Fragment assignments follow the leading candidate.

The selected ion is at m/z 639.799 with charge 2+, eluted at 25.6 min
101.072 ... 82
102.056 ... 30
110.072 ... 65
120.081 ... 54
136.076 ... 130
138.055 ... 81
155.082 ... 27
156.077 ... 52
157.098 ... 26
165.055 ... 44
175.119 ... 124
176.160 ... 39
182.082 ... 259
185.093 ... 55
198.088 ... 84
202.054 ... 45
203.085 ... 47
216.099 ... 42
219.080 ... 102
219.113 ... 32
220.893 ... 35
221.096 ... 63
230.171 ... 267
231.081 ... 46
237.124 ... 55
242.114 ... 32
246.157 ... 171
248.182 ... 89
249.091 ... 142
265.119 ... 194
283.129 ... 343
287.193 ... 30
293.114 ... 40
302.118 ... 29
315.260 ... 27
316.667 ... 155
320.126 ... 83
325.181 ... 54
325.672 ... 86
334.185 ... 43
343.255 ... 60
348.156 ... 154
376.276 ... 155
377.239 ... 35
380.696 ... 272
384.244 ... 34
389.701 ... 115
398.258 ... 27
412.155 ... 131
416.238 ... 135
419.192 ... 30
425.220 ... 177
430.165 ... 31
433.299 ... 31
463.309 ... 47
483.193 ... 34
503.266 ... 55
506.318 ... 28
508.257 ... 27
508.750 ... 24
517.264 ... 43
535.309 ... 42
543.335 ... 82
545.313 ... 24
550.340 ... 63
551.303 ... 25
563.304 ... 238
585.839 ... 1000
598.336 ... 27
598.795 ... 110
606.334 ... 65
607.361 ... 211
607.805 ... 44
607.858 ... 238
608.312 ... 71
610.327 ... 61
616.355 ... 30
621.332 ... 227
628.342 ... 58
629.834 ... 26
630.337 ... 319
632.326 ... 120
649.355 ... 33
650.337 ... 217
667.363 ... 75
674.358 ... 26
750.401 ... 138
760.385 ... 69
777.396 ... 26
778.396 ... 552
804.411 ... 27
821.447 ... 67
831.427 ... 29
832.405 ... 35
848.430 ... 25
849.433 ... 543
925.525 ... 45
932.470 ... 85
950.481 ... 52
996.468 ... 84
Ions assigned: 182.082 y1; 283.129 y2; 430.165 y3; 287.193 b1; 416.238 b2; 563.304 b3; 650.337 b4; 778.396 b5; 849.433 b6; 996.468 b7; 265.119 y2-18; 412.155 y3-18; 483.193 y4-18; 632.326 b4-18; 760.385 b5-18; 831.427 b6-18; 832.405 b6-17; 932.470 b7-64; 535.309 a3; 750.401 a5; 302.118 internal AM[Oxidation]T-18; 320.126 internal AM[Oxidation]T; 101.072 Q immonium; 102.056 E immonium; 120.081 F immonium; 136.076 Y immonium; 230.171 intact tag
Sequence: [TMT6plex]-GEFSQAM[Oxidation]TY, confident
Modifications: a TMT 6/10/11-plex tag on the N-terminus and oxidation on M7
Formula: C53[13C]4H84N11[15N]O19S
Theoretical neutral mass: 1277.5801 Da
Share of listed intensity explained: 39%
Organism: Oceanidesulfovibrio marinus
Observed mass: 1277.583 Da
Cleavage: one end was not made by the enzyme
Residues whose order the peaks leave open: none

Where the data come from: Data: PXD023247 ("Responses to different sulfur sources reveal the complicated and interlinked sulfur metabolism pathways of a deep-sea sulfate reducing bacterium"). This one is from Oceanidesulfovibrio marinus. The sample: run type: fraction series; strain: CS1; material: cells. The sample was digested using trypsin. Acquisition details: instrument Q Exactive Plus, fragmentation HCD.